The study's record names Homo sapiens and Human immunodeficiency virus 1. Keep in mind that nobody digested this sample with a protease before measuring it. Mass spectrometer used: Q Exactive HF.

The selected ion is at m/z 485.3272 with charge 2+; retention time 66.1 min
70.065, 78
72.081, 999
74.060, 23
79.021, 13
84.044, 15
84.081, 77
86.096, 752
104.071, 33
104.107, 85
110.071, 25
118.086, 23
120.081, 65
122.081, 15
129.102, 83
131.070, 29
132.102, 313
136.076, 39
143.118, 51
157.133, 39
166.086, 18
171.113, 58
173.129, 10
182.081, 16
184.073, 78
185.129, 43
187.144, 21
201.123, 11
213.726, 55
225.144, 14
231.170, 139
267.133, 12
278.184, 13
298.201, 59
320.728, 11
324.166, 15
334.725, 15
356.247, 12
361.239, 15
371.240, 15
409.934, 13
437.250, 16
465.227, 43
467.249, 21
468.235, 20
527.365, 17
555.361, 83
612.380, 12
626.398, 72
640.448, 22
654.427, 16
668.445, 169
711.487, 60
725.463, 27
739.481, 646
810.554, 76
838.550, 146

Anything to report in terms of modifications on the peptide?
Modifications to report: none.

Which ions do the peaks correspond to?
ion	m/z
imm(V)	72.081
imm(L/I)	86.096
b7	739.481
y1	132.102
b6	668.445
b8	838.550
y2	231.170
b5	555.361
a8	810.554
a7	711.487
int(AV)	171.113
int(AV-CO)	143.118
int(AI)	185.129
int(AI-CO)	157.133
a1	74.060
a6	640.448
a2	187.144
a5	527.365
b3	371.240
b7-H2O²⁺	361.239
b6²⁺	334.725
b5²⁺	278.184

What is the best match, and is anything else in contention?
TIRAIIAVL
Chance of being right: 90%
Close rivals: KKVAQLAVI (5%)

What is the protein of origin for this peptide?
3'-5' RNA helicase YTHDC2 (YTHDC2, Q9H6S0, Homo sapiens), residues 1152 to 1160.